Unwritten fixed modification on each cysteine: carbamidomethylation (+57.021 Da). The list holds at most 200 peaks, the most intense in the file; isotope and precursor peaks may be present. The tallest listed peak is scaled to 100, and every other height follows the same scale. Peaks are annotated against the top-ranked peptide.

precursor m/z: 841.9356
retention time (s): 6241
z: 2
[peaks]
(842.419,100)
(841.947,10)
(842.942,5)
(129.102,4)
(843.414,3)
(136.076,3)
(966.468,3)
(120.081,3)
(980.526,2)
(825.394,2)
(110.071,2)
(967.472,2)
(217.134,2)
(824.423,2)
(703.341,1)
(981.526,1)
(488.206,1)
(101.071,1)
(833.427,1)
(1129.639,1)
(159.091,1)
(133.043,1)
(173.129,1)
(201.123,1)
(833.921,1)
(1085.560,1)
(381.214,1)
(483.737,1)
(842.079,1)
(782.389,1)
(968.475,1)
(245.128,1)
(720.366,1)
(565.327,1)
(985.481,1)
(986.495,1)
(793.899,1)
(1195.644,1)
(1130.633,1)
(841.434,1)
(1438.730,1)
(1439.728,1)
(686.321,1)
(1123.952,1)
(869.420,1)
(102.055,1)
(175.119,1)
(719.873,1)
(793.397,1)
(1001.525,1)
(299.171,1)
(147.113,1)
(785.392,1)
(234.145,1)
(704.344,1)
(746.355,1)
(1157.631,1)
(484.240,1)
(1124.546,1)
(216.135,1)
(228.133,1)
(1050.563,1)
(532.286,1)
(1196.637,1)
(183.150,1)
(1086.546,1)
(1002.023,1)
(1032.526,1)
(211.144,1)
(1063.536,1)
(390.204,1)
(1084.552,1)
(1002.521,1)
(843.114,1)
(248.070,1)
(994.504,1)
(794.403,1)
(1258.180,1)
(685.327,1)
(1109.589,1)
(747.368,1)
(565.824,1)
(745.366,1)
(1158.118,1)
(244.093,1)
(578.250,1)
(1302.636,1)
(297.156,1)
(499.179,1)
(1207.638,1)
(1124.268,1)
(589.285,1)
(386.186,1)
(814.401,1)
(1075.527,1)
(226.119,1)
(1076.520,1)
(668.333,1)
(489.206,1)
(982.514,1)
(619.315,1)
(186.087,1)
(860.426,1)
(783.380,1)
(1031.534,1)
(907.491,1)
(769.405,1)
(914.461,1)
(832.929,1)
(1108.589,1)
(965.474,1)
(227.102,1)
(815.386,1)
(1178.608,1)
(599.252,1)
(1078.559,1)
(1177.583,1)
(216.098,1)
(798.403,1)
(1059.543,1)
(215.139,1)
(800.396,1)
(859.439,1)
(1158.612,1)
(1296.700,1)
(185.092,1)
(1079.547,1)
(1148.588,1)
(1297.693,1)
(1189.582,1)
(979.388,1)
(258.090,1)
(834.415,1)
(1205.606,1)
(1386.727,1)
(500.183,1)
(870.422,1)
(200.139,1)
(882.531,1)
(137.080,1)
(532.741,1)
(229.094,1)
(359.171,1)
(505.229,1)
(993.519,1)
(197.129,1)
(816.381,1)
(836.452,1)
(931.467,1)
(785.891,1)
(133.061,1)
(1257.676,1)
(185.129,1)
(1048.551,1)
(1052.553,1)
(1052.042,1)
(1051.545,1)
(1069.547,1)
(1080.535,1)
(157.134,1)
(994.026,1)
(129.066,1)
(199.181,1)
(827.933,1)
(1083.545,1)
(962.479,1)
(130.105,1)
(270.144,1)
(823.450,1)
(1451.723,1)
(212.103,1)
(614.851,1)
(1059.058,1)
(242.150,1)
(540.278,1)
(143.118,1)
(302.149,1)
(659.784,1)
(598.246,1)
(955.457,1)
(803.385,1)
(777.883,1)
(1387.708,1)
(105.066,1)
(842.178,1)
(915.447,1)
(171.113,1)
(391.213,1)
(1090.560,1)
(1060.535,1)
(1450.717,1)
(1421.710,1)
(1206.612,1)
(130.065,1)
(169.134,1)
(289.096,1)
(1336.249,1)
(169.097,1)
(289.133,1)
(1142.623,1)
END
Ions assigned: 147.113 = y1, 234.145 = y2, 381.214 = y3, 980.526 = y8, 1195.644 = y10, 1438.730 = y13, 719.873 = y13^2, 793.397 = y14^2, 245.128 = b2, 302.149 = b3, 359.171 = b4, 488.206 = b5, 703.341 = b7, 800.396 = b8, 1075.527 = b10, 1189.582 = b11, 1302.636 = b12, 129.102 = y1-18, 216.135 = y2-18, 1178.608 = y10-17, 1421.710 = y13-17, 685.327 = b7-18, 686.321 = b7-17, 782.389 = b8-18, 783.380 = b8-17, 217.134 = a2, 832.929 = precursor-18^2, 833.427 = precursor-17^2, 244.093 = int(GGE), 101.071 = immonium Q, 102.055 = immonium E, 120.081 = immonium F, 130.105 = y1-18 13C, 489.206 = b5 13C, 704.344 = b7 13C, 793.899 = y14^2 13C, 794.403 = y14^2 13C2, 833.921 = precursor-17^2 13C, 981.526 = y8 13C, 1196.637 = y10 13C, 1439.728 = y13 13C
What it could be:
- PFGGESKPQFNIFSK	confident
Modified residues: none | Monoisotopic mass: 1681.8464 Da | Explained intensity: 15% | Precursor neutral mass: 1681.857 Da | Specificity: one end was not made by the enzyme | Residues whose order the peaks leave open: S6-K7, Q9-F10

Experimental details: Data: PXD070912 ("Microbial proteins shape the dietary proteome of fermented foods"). The sample: material: tempeh; extract: SDS lysate, S-Trap tryptic peptides. The proteins were cleaved with trypsin. The fragmentation method was HCD, and the measurements were made on Orbitrap Exploris 480.